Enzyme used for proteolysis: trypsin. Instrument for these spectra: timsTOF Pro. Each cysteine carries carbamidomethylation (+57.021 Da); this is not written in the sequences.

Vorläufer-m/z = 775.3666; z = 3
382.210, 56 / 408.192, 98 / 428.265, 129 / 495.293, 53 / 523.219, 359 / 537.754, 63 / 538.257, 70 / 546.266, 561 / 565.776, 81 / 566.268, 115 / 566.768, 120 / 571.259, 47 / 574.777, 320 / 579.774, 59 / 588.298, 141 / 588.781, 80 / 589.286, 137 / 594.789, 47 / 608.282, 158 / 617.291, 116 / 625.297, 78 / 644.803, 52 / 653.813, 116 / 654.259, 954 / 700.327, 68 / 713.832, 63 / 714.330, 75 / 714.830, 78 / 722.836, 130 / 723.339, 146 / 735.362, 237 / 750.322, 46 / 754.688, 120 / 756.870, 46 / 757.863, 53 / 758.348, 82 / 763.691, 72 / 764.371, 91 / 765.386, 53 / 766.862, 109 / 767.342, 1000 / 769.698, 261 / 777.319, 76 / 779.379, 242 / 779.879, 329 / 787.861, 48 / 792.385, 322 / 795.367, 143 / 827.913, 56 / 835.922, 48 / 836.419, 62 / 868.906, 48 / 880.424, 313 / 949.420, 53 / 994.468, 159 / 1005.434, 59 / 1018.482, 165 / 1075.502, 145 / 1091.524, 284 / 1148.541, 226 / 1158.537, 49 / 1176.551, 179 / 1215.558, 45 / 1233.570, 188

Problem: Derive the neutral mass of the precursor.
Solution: 2323.078 Da. Working: subtract the proton mass 1.00728 from the m/z, then multiply by 3.

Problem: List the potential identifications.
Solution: KIWCFGPEGTGPNLLMDCTK (0.99)

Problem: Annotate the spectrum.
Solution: y6 767.342; y5 654.259; y9++ 546.266; y4 523.219; b14++ iso1 779.879; b6 792.385; y10++ 574.777; y7 880.424; y9 1091.524; precursor-NH3+++ 769.698; b14++ 779.379; b5 735.362; y10 1148.541; b11 1233.570; b10 1176.551; b8 1018.482; y8 994.468; b11-H2O++ 608.282; b13++ iso1 723.339; b9 1075.502; y15++ 795.367; b4 588.298; b13++ 722.836; b3 428.265; y10-NH3++ iso1 566.768; y12++ 653.813; b11++ 617.291; y10-NH3++ 566.268; y14++ 766.862; y3 408.192; y14-NH3++ 758.348; y10-H2O++ 565.776; b10++ 588.781; y11++ 625.297; b13-NH3++ iso1 714.830; b13-NH3++ 714.330; b9++ 538.257; b13-H2O++ 713.832; y9-NH3++ 537.754; b15++ iso1 836.419; b10-H2O++ 579.774; internal GPNL 382.210; y14-H2O++ 757.863; y12-H2O++ 644.803; b10-H2O 1158.537; b15++ 835.922; y16++ 868.906; y6-NH3 750.322; b11-H2O 1215.558

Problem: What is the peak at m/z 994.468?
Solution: m/z 994.468 = y8; the last 8 residues (NLLMDCTK), charge 1+.

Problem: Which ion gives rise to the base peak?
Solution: The peak at m/z 767.342 is y6: the last 6 residues (LMDCTK), charge 1+.

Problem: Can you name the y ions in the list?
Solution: y3, y4, y5, y6, y7, y8, y9, y10, y11, y12, y14, y15 and y16.